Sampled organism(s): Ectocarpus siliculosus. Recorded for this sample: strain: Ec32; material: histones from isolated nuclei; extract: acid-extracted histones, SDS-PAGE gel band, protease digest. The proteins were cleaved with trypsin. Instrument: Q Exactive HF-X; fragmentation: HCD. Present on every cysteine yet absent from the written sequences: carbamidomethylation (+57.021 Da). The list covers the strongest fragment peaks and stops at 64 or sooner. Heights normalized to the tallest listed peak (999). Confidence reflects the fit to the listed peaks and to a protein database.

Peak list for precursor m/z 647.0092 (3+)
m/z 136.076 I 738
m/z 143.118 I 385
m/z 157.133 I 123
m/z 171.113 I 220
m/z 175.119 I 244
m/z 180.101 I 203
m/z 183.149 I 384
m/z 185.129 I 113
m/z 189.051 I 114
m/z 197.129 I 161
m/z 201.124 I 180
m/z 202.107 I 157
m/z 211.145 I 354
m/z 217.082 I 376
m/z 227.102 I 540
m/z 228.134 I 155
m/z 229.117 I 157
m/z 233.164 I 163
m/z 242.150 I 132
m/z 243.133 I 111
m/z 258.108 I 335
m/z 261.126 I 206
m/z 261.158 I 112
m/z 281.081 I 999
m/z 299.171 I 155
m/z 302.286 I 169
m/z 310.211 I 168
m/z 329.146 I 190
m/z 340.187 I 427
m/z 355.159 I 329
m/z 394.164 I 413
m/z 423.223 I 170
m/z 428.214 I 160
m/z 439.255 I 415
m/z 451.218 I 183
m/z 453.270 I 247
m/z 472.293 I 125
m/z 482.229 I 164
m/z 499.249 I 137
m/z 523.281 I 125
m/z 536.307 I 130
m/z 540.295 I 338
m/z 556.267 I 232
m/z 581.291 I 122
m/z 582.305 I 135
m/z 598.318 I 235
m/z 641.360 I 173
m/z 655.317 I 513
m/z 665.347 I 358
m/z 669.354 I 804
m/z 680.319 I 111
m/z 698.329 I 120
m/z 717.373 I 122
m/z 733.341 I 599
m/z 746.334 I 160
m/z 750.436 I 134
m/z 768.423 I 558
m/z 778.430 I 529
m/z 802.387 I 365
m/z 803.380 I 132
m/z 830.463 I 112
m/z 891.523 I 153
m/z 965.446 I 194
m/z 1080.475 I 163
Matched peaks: 143.118 = a2+, 171.113 = b2+, 217.082 = y2-CH4SO+, 242.150 = int. AGL, 258.108 = int. EAG, 281.081 = y2+, 299.171 = b3+, 310.211 = int. LVP, 329.146 = int. QEA, 340.187 = int. PEI, 394.164 = y3+, 428.214 = b4+, 439.255 = int. PIVE, 453.270 = int. PEIL, 482.229 = b5-NH3+, 499.249 = b5+, 536.307 = int. PIVEP, 556.267 = b6+, 641.360 = a7+, 665.347 = int. PIVEPE, 669.354 = b7+, 733.341 = y6+, 768.423 = b8+
Best match: AVQEAGLVPIVEPEILM(ox)D
ID confidence: near certain
Mods: oxidation on M17
Monoisotopic mass: 1938.0020 Da
Precursor mass error: +2.0 ppm
Backbone bonds with an ion: 10 of 17
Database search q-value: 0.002
Species: Ectocarpus siliculosus
Termini: one end was not made by the enzyme
Stretches of unproven order: A1-V2, P9-E12, P13-I15, M17-D18